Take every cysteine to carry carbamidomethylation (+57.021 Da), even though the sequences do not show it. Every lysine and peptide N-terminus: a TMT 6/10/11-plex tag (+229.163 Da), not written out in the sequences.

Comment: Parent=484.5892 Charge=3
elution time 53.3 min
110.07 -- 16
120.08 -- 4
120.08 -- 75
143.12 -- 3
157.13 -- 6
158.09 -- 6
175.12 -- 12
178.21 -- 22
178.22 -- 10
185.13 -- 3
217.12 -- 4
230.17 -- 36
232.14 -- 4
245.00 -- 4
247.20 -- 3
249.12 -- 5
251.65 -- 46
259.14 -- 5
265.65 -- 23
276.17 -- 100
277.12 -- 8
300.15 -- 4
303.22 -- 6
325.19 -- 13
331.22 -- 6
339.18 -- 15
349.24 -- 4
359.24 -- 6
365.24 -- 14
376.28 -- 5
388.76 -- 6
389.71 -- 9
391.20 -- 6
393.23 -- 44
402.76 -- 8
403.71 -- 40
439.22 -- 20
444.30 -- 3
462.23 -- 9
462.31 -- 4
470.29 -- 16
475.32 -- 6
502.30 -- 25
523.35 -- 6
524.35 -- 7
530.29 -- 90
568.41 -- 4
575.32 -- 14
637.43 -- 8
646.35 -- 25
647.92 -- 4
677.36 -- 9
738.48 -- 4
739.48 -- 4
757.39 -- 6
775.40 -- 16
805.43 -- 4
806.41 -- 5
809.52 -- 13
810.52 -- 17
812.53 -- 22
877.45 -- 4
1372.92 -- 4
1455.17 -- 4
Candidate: YHFEALADTR
Probability: 99%
Also possible: none found
Monoisotopic mass: 1450.7408 Da
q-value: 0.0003
From protein: MACPF domain-containing protein (C8A, A0ABI8A625)
Neutral mass: 1450.746 Da
Peak assignments: 110.07 imm(H); 120.08 imm(F); 157.13 internal-AL-CO; 158.09 y1-NH3; 175.12 y1; 185.13 internal-AL; 230.17 whole tag; 249.12 internal-FE-CO; 259.14 y2-NH3; 265.65 b2++; 276.17 y2; 277.12 internal-FE; 300.15 internal-LAD; 339.18 b3++; 365.24 a1; 391.20 y3; 393.23 b1; 403.71 b4++; 439.22 b5++; 462.23 y4; 502.30 a2; 530.29 b2; 575.32 y5; 646.35 y6; 677.36 b3; 757.39 y7-H2O; 775.40 y7; 806.41 b4; 877.45 b5

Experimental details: The sample derives from Felis catus. Protease used: trypsin. MS instrument: Orbitrap Fusion Lumos.